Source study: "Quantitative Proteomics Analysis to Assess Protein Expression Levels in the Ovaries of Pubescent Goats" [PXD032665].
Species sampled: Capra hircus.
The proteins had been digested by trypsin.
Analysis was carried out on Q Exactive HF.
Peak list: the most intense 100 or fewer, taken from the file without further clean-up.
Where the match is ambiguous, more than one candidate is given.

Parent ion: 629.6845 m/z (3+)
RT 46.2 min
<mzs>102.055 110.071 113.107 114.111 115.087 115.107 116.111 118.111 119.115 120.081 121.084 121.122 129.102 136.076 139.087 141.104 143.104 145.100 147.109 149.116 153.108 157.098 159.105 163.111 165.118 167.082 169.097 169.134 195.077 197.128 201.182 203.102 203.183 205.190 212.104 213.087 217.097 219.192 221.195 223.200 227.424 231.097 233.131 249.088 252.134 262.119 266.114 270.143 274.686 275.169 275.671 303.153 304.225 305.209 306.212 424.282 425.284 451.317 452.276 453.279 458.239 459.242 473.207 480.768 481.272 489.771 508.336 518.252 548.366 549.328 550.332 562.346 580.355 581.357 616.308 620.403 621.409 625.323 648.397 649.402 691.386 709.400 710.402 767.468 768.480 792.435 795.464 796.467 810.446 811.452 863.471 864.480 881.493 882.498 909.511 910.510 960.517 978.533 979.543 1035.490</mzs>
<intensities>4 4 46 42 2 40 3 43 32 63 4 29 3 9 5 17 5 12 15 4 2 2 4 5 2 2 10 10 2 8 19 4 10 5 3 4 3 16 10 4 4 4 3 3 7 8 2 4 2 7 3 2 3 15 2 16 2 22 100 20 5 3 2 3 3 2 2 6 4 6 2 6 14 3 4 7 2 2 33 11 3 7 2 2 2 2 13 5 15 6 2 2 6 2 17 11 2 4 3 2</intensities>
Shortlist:
* (itraq8)-FPVFNPATEEK(itraq8) [99%]
PTMs: an iTRAQ 8-plex tag on the N-terminus and an iTRAQ 8-plex tag on K11 | Formula: C74[13C]14H135N19[15N]2O24 | Precursor mass error: -4.4 ppm | Cleavages seen: 10 of 10 | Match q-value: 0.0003 | Precursor neutral mass: 1886.032 Da
Peak identities: 452.276 b1, 113.107 reporter, 118.111 reporter, 114.111 reporter, 115.107 reporter, 648.397 b3, 119.115 reporter, 121.122 reporter, 451.317 y1, 453.279 b1 iso1, 909.511 b5, 424.282 a1, 305.209 tag ion, 810.446 y4, 580.355 y2, 795.464 b4, 910.510 b5 iso1, 649.402 b3 iso1, 169.097 int PA, 169.134 int PV-CO, 262.119 int FN, 197.128 int PV, 709.400 y3, 252.134 int PAT-H2O, 620.403 a3, 881.493 y5, 549.328 b2, 811.452 y4 iso1, 562.346 y2-H2O, 458.239 int PVFN, 796.467 b4 iso1, 231.097 int TE, 270.143 int PAT, 978.533 y6, 102.055 imm(E), 213.087 int TE-H2O, 203.102 int TE-CO, 581.357 y2 iso1, 979.543 y6 iso1, 212.104 int NP, 459.242 int PVFN iso1, 691.386 y3-H2O, 116.111 reporter, 480.768 y6-H2O 2+, 481.272 y6-H2O 2+ iso1, 882.498 y5 iso1, 489.771 y6 2+, 863.471 y5-H2O, 767.468 a4, 621.409 a3 iso1, 425.284 a1 iso1, 792.435 y4-H2O, 550.332 b2 iso1, 864.480 y5-H2O iso1, 710.402 y3 iso1, 960.517 y6-H2O, 306.212 tag ion iso1